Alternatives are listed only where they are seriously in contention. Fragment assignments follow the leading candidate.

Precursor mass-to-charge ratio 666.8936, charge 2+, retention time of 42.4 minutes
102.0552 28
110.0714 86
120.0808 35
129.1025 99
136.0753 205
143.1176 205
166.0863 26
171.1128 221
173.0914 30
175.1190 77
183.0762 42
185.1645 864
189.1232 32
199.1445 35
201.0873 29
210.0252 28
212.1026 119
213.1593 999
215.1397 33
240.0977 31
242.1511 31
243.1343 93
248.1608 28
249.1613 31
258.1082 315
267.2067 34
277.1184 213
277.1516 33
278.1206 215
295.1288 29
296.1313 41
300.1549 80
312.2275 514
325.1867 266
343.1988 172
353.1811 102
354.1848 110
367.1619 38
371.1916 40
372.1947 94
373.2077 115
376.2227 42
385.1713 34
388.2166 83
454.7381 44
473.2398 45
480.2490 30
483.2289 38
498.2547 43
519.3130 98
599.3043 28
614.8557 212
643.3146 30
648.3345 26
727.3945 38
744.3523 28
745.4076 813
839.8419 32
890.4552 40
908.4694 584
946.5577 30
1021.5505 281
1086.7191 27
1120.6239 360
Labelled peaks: y2 +TK (248.1608), y5 +GTI (519.3130), y7 +PE (745.4076), y7²⁺ (373.2077), y8 +Y (908.4694), y8²⁺ (454.7381), y9 +I (1021.5505), y10 +V (1120.6239), b2 +IV (213.1593), b3 +V (312.2275), y1-H2O (129.1025), y7-H2O (727.3945), y8-H2O (890.4552), a2 (185.1645), internal-VV (199.1445), internal-TI (215.1397), internal-IY-CO (249.1613), internal-IY (277.1516), internal-VIY (376.2227), internal-PEGT (385.1713), internal-PEGTI (498.2547), internal-PEGTIT (599.3043), E immonium (102.0552), Y immonium (136.0753)
Top hit: IVVIYPEGTITK
Conf.: 99%
PTMs: none
Chemical formula: C63H105N13O18
Backbone bonds with an ion: 6 of 11
Neutral mass: 1331.773 Da

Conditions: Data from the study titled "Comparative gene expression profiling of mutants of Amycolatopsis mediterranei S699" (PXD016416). Organism(s): Amycolatopsis mediterranei S699. Recorded for this sample: material: cells. Protease for the digest: trypsin. Measured on Q Exactive.